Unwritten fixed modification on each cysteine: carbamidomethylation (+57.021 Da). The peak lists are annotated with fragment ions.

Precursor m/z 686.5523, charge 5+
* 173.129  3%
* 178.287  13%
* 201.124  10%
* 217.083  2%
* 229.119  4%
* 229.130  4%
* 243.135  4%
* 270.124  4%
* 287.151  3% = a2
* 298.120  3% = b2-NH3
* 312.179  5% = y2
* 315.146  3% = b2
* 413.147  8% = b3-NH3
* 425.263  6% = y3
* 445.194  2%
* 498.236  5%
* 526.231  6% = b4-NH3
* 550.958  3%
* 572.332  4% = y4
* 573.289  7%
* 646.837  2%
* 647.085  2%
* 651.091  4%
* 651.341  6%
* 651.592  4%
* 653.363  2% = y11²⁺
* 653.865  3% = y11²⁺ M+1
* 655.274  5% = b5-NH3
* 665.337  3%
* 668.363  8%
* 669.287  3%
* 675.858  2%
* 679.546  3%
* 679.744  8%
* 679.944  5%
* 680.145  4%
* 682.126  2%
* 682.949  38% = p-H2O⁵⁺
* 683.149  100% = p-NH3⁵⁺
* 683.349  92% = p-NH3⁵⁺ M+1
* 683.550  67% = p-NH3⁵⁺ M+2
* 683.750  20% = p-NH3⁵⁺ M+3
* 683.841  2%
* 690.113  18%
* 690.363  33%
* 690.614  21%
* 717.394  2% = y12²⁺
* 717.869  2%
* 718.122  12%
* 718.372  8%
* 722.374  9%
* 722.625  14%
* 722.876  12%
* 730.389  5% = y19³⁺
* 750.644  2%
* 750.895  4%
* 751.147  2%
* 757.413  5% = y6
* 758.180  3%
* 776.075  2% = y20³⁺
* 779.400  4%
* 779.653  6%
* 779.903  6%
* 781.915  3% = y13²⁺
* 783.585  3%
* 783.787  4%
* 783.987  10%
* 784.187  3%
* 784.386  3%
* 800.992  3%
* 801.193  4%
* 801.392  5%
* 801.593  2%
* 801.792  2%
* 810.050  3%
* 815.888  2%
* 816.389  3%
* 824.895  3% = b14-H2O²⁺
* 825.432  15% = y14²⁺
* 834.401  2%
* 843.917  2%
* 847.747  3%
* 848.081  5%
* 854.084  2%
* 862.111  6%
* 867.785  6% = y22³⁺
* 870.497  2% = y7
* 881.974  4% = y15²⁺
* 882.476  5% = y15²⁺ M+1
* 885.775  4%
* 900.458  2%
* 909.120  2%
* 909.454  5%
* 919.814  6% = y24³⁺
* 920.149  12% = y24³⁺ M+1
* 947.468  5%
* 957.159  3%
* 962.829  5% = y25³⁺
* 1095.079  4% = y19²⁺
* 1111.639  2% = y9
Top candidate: QWDLEGVQFHPESILSEQGHQLLANFLHR
Confidence: secure
Close rivals: n/a
Monoisotopic mass: 3427.7062 Da
Precursor error: +5.5 ppm
Measured neutral mass: 3427.725 Da

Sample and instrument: In terms of species, the sample is from Escherichia coli. The study examines how the 30S ribosomal subunit is recruited to mRNAs by ribosomal protein bS1 and RNA polymerase, combining cryo-EM, single-molecule fluorescence and whole-cell cross-linking mass spectrometry. These runs are peptide size-exclusion fractions of one cross-linked E. coli sample enriched by RNA polymerase (RpoB) pull-down, each injected once or twice. Sample details: fraction: peptide SEC fraction 6. Protein cleavage by trypsin. Recorded with HCD fragmentation (instrument: Orbitrap Fusion Lumos).